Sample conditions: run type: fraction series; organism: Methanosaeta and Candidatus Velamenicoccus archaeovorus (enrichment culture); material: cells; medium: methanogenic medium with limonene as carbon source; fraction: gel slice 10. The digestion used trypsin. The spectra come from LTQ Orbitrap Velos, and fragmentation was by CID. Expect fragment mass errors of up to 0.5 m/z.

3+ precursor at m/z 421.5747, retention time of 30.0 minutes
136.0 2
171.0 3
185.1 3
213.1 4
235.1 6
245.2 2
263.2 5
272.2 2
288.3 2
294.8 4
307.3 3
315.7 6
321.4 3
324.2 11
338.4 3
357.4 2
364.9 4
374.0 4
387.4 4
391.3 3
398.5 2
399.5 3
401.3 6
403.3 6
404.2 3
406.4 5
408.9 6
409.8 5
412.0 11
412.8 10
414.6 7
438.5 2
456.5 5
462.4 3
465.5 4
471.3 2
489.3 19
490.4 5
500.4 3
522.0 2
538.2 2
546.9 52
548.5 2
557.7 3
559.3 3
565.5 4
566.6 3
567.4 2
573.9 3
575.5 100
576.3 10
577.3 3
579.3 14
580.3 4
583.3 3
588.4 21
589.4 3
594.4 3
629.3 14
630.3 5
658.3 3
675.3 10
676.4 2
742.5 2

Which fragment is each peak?
136.0 Imm-Y | 171.0 b2 | 489.3 y4 | 490.4 y4 iso1 | 546.9 y9^2 | 575.5 y10^2 | 588.4 y5 | 589.4 y5 iso1 | 675.3 b6 | 676.4 b6 iso1

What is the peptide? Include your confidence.
LGYQNVVDVKK 99%

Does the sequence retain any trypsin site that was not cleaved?
1 missed, following K10.

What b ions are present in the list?
b2 and b6.

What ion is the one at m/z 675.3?
The ion b6 accounts for m/z 675.3: the first 6 residues (LGYQNV), charge 1+.